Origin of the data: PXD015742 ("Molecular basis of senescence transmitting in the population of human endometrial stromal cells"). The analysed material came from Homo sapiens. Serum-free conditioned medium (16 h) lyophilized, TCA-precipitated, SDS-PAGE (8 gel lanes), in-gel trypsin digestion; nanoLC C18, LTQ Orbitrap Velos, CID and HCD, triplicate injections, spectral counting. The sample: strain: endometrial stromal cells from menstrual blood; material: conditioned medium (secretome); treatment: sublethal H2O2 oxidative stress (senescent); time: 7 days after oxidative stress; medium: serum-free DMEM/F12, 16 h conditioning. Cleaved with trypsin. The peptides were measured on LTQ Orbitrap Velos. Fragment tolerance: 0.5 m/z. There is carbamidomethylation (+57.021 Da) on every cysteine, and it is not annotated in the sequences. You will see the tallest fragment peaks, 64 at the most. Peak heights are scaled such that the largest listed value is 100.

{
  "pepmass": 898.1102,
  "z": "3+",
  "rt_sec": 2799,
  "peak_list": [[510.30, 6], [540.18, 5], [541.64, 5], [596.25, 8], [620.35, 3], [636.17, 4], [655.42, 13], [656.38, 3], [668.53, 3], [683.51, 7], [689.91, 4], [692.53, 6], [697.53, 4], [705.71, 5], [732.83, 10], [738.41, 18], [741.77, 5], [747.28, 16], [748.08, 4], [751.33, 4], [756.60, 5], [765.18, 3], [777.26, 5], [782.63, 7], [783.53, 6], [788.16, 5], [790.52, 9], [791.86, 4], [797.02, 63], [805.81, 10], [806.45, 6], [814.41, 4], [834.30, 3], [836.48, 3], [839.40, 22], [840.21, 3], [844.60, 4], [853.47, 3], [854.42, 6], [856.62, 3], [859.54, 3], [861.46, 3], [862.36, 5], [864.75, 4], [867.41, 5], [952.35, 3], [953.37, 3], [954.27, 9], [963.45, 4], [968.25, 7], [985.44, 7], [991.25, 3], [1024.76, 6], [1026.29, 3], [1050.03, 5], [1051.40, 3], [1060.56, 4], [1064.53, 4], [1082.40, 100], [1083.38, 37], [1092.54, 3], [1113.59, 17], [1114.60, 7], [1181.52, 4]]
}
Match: FILM(+15.99)HEVVQPVTTVPSFMEDNSR
Assignment confidence: 99%
Calculated mass: 2691.3037 Da
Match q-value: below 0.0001
Precursor neutral mass: 2691.309 Da
Residues whose order the peaks leave open: F1-Q9, P10-V11, P15-F17, E19-R23
Identified fragments: 620.35 y5 | 751.33 y6 | 1082.40 y9 | 1181.52 y10 | 790.52 y14++ | 1113.59 b9 | 655.42 b11++ | 732.83 y13-H2O++ | 747.28 b13-H2O++ | 797.02 b14-H2O++ | 1083.38 y9 M+1 | 1114.60 b9 M+1